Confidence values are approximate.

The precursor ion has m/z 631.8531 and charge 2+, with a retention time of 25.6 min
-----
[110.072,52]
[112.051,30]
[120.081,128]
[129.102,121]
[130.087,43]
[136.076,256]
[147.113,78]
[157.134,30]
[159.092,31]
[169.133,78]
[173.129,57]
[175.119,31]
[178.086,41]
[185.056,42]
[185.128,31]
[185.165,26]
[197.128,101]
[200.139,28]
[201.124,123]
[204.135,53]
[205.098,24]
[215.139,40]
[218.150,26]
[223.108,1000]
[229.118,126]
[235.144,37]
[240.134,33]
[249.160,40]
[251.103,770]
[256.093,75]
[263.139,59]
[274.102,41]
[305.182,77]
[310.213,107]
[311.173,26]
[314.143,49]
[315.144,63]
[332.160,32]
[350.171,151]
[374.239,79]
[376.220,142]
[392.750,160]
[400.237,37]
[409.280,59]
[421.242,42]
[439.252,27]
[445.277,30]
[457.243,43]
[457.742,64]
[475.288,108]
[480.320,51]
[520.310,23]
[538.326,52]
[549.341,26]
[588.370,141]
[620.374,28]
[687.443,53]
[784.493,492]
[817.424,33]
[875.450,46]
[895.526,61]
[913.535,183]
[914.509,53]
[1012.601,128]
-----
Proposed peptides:
* SYVEPVLVASAK - almost certain, 99%
PTMs: none; Formula: C58H95N13O18; Calculated mass: 1261.6918 Da; Cleavages seen: 10 of 11; Measured neutral mass: 1261.692 Da; Residues whose order the peaks leave open: S1-Y2
Annotated peaks:
y1-H2O: 129.102
y1-NH3: 130.087
imm(Y): 136.076
y1: 147.113
int(PV-CO): 169.133
int(PV): 197.128
y2-H2O: 200.139
y2-NH3: 201.124
y2: 218.150
a2: 223.108
int(VE): 229.118
int(YV-CO): 235.144
b2: 251.103
int(YV): 263.139
y3: 305.182
int(PVL): 310.213
b3-H2O: 332.160
b3: 350.171
y4: 376.220
y8^2: 392.750
int(PVLV): 409.280
int(EPVL): 439.252
y5: 475.288
int(PVLVA): 480.320
y6: 588.370
y7: 687.443
y8: 784.493
y9-H2O: 895.526
y9: 913.535
y10: 1012.601

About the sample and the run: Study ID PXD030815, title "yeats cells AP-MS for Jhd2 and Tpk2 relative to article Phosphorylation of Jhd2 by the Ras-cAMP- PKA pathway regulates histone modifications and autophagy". The sample under study is from Saccharomyces cerevisiae. Yeast grown in YPD to OD600 1.0; bead-beater lysis; anti-FLAG or IgG bead pull-down of tagged bait; on-bead reduction, alkylation, trypsin digestion; C18 desalting; nanoLC (PepMap C18, 70 min gradient) on Q Exactive HF, DDA; Proteome Discoverer search with phosphosites. The enzyme used for digestion was trypsin. MS instrument: Q Exactive HF | fragmentation: HCD.